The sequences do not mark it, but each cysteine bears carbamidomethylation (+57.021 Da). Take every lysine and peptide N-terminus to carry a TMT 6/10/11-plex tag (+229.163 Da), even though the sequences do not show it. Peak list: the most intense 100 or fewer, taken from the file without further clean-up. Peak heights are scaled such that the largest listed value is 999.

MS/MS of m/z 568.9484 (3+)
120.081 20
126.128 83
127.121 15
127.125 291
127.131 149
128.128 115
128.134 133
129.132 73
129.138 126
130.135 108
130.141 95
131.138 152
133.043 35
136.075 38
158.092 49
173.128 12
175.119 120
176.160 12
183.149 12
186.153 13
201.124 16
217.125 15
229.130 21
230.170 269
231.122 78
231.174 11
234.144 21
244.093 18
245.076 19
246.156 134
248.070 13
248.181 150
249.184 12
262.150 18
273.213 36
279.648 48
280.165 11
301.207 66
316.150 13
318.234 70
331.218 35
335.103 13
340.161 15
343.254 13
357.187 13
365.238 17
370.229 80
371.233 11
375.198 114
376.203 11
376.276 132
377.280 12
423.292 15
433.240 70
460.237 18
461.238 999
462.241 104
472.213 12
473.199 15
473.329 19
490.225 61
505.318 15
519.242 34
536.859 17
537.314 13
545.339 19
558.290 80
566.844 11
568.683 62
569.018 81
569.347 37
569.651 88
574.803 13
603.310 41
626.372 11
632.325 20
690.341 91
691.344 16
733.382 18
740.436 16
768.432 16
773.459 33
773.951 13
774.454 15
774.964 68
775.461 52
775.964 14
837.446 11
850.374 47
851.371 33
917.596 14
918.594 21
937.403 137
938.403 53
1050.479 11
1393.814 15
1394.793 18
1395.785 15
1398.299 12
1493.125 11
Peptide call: ACPPLSCSLDEAR - 99%
Modified residues: only the fixed ones
Molecular formula: C67[13C]4H118N19[15N]O24S2
Matched intensity: 71%
Source protein: Mucin-5AC (MUC5AC, P98088)
Residues: 5497-5509
Protein's organism: Homo sapiens
Interpreted peaks:
126.128,reporter ion
127.121,reporter ion
127.125,reporter ion
127.131,reporter ion
128.128,reporter ion
128.134,reporter ion
129.132,reporter ion
129.138,reporter ion
130.135,reporter ion
130.141,reporter ion
131.138,reporter ion
133.043,immonium C(cam)
158.092,y1-NH3
173.128,internal-LS-CO
175.119,y1
201.124,internal-LS
229.130,y2-NH3
230.170,tag ion
231.174,tag ion iso1
245.076,internal-DE
246.156,y2
248.070,internal-SC
273.213,a1
301.207,b1
316.150,internal-SLD
335.103,internal-SCS
357.187,y3-H2O
375.198,y3
376.203,y3 iso1
433.240,a2
461.238,b2
462.241,b2 iso1
472.213,y4-H2O
473.199,y4-NH3
490.225,y4
558.290,b3
603.310,y5
690.341,y6
691.344,y6 iso1
740.436,a5
768.432,b5
837.446,b6-H2O
850.374,y7
851.371,y7 iso1
937.403,y8
938.403,y8 iso1
1050.479,y9

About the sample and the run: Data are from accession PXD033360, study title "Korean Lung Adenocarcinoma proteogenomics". Sample species: Homo sapiens. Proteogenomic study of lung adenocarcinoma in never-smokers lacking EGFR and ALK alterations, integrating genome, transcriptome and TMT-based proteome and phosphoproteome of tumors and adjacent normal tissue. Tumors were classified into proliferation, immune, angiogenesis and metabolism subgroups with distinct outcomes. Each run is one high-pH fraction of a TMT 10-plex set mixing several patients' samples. The sample: material: lung tissue; clinical group: never-smoker lung adenocarcinoma without EGFR or ALK alteration; extract: tryptic peptides, high-pH reversed-phase fraction, global proteome; fraction: 5. Digestion was done with trypsin. How were the spectra acquired? On Q Exactive, using HCD.